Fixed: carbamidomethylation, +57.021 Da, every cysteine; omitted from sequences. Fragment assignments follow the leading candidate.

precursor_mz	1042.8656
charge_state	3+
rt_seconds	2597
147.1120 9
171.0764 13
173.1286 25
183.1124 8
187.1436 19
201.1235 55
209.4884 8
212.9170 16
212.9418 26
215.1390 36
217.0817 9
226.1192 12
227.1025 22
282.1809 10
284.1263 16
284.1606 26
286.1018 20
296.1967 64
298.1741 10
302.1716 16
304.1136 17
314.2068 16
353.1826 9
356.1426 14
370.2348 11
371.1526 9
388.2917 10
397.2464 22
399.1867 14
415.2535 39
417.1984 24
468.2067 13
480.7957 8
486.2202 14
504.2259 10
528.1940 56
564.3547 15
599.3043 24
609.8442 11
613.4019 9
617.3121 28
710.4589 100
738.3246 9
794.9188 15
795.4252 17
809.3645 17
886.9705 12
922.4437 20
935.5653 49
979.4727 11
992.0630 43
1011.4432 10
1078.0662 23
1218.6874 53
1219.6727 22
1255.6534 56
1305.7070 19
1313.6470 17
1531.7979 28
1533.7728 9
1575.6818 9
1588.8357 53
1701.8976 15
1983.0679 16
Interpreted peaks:
ion	m/z
y1	147.1120
a2	173.1286
b2-H2O	183.1124
int(LT-CO)	187.1436
b2	201.1235
int(LT)	215.1390
int(ES)	217.0817
int(PQ)	226.1192
int(PE)	227.1025
int(PLA)	282.1809
int(SLT-H2O)	284.1606
int(TSD-H2O)	286.1018
b3-H2O	296.1967
int(SLT)	302.1716
int(TSD)	304.1136
b3	314.2068
int(PEE)	356.1426
int(GPES)	371.1526
y3	388.2917
b4-H2O	397.2464
b4	415.2535
int(LTSD)	417.1984
int(PESPG)	468.2067
int(PEEGD)	528.1940
b6-H2O	599.3043
y11++	609.8442
y5	613.4019
b6	617.3121
y6	710.4589
y15++	794.9188
y15++ iso1	795.4252
y17++	886.9705
y8	935.5653
y19++	992.0630
b10-H2O	1011.4432
y21++	1078.0662
y11	1218.6874
y24++	1255.6534
y12	1305.7070
y14	1531.7979
y15	1588.8357
y16	1701.8976
y19	1983.0679
Putative IDs:
* LSLTSDPEEGDPLALGPESPGEPQPPQLKK (prob. 99%)
Mods: none
Chemical formula: C137H220N34O49
Calculated monoisotopic mass: 3125.5768 Da
Share of listed intensity explained: 80%
Species: Homo sapiens
Precursor neutral mass: 3125.575 Da
Order not shown by the fragments: L1-S2, S5-D6, P7-E9, G10-D11, P12-L13, P17-E18, P20-E22, P23-Q24, P26-Q27, L28-K29

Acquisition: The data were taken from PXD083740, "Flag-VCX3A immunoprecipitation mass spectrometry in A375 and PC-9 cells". Sample organism: Homo sapiens. Recorded for this sample: material: nuclear extract; genotype: doxycycline-inducible 3xFlag-VCX3A; extract: anti-Flag immunoprecipitate. Enzyme used for proteolysis: trypsin. Acquisition: HCD on Q Exactive HF.